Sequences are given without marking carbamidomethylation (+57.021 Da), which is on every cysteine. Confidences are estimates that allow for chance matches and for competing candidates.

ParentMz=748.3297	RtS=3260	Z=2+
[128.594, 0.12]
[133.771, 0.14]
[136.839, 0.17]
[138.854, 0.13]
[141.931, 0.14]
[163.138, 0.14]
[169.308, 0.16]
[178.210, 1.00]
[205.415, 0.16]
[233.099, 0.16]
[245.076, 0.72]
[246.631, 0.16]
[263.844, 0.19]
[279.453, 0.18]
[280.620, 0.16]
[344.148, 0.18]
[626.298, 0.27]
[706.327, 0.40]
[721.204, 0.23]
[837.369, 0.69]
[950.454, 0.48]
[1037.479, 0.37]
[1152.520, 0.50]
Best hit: DEVDSLMCEK[+114.0429]R - 0.99
PTMs: a diglycine remnant of ubiquitin on K10
Molecular formula: C58H98N18O24S2
Precursor error: +0.4 ppm
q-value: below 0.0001
Interpreted peaks:
mz,ion
245.076,b2
344.148,b3
626.298,y9 2+
706.327,y4
837.369,y5
950.454,y6
1037.479,y7
1152.520,y8

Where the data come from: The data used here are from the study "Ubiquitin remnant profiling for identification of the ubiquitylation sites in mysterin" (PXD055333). Derived from Homo sapiens. Experimental condition: strain: HEK293T; material: cells; extract: K-ε-GG ubiquitin remnant peptide enrichment. Protease for the digest: trypsin. Fragmentation: HCD; instrument: Orbitrap Fusion Lumos.